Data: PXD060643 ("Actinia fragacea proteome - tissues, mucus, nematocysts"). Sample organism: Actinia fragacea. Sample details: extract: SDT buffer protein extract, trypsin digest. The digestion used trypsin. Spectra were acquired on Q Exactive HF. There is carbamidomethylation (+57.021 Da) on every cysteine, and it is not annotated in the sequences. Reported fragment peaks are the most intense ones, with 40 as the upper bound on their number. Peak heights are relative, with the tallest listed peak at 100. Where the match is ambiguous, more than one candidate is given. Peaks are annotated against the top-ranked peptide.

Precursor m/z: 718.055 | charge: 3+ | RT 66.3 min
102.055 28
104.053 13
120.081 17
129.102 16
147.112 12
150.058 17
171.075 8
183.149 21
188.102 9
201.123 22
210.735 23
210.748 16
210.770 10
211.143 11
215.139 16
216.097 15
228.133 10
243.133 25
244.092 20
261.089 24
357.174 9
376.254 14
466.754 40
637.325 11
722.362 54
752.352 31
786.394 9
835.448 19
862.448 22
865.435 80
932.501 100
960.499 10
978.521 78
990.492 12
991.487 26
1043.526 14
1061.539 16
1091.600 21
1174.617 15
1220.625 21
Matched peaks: nothing assigned
Plausible peptides: unidentified
Observed mass: 2151.143 Da